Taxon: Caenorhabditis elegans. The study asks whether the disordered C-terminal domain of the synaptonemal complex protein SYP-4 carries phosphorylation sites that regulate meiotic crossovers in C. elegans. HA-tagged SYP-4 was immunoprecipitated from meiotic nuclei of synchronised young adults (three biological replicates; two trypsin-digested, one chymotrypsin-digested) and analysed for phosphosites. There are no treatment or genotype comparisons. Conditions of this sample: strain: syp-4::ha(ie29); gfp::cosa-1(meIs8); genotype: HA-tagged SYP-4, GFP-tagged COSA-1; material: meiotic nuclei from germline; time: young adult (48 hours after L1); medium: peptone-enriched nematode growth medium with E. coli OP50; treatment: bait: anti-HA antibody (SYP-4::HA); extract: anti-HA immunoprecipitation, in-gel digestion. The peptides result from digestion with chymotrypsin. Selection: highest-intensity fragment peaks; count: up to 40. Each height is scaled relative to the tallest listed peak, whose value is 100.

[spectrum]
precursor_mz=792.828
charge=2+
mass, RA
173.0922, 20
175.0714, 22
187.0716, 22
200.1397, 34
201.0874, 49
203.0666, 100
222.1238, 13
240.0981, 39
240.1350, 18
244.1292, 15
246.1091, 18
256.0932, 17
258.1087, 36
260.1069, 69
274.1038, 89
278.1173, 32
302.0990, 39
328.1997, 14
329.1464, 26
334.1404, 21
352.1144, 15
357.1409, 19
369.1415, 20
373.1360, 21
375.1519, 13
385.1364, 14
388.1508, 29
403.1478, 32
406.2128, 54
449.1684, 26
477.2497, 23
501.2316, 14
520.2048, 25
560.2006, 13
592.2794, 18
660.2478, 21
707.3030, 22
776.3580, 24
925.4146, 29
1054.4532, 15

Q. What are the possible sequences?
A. {"SDAEQEFADDAKQM": 0.99}

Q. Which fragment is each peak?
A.
mz,ion
278.1173,y2
406.2128,y3
477.2497,y4
592.2794,y5
707.3030,y6
925.4146,y8
1054.4532,y9
203.0666,b2
274.1038,b3
403.1478,b4
660.2478,b6
260.1069,y2-H2O
256.0932,b3-H2O
385.1364,b4-H2O
175.0714,a2
246.1091,a3
375.1519,a4
173.0922,AE-CO internal
187.0716,DA internal
200.1397,AK internal
201.0874,AE internal
240.0981,EQ-H2O internal
258.1087,EQ internal
302.0990,ADD internal
328.1997,AKQ internal
329.1464,AEQ internal
334.1404,FAD internal
373.1360,ADDA internal
449.1684,FADD internal

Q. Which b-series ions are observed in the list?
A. b2, b3, b4 and b6.